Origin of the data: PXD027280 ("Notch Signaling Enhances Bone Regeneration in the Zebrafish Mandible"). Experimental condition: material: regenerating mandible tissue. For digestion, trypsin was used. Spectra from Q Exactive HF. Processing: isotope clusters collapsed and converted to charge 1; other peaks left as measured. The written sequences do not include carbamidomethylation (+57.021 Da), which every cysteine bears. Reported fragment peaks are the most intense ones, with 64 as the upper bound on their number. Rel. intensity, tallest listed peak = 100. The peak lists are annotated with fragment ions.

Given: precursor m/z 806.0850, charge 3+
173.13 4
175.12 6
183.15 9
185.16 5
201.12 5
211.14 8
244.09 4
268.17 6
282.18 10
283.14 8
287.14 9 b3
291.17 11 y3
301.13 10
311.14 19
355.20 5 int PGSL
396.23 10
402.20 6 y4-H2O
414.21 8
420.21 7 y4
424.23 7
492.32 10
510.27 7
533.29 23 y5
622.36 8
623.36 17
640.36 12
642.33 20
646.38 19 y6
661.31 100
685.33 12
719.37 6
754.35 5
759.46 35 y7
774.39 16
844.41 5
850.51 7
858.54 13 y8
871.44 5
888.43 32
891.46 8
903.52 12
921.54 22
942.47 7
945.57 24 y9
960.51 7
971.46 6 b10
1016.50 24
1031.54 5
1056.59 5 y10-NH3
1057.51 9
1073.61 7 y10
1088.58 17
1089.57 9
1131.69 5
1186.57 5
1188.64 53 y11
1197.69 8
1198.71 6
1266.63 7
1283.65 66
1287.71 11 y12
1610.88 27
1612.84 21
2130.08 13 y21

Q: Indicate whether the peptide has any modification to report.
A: No, nothing to report.

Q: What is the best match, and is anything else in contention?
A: SAQPGSLCGLSAVDQSVLILESGK 0.99

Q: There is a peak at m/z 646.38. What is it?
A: The signal at m/z 646.38 is annotated y6: the last 6 residues (ILESGK), charge 1+.

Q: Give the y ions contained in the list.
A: y3, y4, y5, y6, y7, y8, y9, y10, y11, y12 and y21.

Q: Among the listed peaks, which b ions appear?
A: b3 and b10.

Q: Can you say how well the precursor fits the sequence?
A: Using the theoretical m/z of 806.0845, one obtains an error of +0.7 ppm.